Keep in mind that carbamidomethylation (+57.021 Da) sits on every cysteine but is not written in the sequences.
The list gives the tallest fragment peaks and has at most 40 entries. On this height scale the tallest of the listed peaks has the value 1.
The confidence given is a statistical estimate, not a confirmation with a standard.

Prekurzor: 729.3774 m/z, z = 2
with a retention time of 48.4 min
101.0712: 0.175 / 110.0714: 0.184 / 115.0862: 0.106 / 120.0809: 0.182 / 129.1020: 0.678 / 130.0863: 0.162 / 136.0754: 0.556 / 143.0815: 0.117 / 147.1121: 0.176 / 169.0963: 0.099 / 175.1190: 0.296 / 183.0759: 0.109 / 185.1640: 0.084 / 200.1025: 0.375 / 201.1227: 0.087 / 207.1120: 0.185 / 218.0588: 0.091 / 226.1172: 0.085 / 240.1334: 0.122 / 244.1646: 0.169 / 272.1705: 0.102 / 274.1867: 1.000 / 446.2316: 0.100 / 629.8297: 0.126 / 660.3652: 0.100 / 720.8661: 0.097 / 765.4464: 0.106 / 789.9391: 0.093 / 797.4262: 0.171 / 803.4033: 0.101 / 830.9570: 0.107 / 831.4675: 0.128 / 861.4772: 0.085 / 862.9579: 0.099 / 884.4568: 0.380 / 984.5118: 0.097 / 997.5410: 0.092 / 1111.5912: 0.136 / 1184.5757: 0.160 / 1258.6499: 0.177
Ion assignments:
175.1190  y1
274.1867  y2
446.2316  y4
660.3652  y6
797.4262  y7
884.4568  y8
997.5410  y9
1111.5912  y10
1258.6499  y11
629.8297  y11++
200.1025  b2
1184.5757  b11
183.0759  b2-NH3
720.8661  precursor-NH3++
201.1227  internal LS
101.0712  imm. Q
110.0714  imm. H
120.0809  imm. F
Shortlist:
  AQFNLSHTIGDVR: firm
Modifications: none
Mass error: -1.4 ppm
Bonds covered: 9 of 12
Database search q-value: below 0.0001
Protein match: NSFL1 cofactor p47 (100116785, A0A7M7G2F7)
Taxon: Nasonia vitripennis
Residues whose order the peaks leave open: A1-Q2, T8-I9, G10-D11

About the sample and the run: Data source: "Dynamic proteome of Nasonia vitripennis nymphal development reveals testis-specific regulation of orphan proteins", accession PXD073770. Sample species: Nasonia vitripennis. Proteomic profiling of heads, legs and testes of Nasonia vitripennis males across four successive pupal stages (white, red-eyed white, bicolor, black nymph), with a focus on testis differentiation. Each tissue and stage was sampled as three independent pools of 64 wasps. The proteins had been digested by trypsin. These spectra were measured on Q Exactive HF.